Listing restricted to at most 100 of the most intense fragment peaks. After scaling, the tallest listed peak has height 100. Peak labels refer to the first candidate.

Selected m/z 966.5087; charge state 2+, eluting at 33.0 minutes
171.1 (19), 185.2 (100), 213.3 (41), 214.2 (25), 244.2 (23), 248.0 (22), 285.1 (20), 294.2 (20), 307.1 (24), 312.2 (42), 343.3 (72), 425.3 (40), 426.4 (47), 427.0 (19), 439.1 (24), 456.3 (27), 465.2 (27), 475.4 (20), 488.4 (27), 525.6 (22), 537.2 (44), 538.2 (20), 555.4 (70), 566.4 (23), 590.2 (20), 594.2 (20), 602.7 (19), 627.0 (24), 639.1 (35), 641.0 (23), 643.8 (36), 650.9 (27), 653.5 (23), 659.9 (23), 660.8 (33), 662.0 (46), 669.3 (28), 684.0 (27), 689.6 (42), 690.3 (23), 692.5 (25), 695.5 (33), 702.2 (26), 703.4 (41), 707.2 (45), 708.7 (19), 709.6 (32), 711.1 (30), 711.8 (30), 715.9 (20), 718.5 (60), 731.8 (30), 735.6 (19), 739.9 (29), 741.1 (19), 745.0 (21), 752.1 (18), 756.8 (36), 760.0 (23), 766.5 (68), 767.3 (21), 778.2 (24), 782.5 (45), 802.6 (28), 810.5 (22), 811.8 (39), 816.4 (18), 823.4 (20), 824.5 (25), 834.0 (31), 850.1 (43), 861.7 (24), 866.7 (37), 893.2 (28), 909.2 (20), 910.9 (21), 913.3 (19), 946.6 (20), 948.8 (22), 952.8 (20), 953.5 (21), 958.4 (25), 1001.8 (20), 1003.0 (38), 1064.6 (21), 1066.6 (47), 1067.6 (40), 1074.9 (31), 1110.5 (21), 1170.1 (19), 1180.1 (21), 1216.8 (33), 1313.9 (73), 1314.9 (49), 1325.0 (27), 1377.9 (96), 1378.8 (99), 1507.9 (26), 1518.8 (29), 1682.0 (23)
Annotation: y7 (766.5), y10 +NSV (1066.6), y12++ +TI (641.0), y13 +P (1377.9), y13++ (689.6), b2 +VI (213.3), b3 +V (312.2), b4 +N (426.4), b5 +E (555.4), b8 +PTI (866.7), b3-H2O (294.2), b7-H2O (735.6), b15-H2O (1507.9), a2 (185.2), y7 M+1 (767.3), y13 M+1 (1378.8)
Plausible peptides: {"VIVNEPTINSVNSSAM[Oxidation]IK": "secure, 99%"}
Modifications: oxidation on M16 | Share of listed intensity explained: 25% | Measured neutral mass: 1931.003 Da | Residues the ladder does not order: V1-I2, T7-I8, N9-V11, N12-K18

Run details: A four-species synthetic wetland community (cellulolytic fermenter, sulfate reducer, hydrogenotrophic and acetoclastic methanogens) was grown on cellulose for 7 days, with or without daily sulfate addition, to study cross-feeding and the response to sulfate intrusion. The sample: organism: Ruminiclostridium cellulolyticum + Desulfovibrio vulgaris + Methanospirillum hungatei + Methanosaeta concilii; strain: H10 + Hildenborough + JF-1 + GP6; material: cells (quad-culture cell pellet); medium: modified VM medium with 10 g/L cellulose. Enzyme used for proteolysis: trypsin. These are HCD spectra acquired on LTQ Orbitrap Elite. Fragment masses are of low resolution, good to about 0.5 m/z.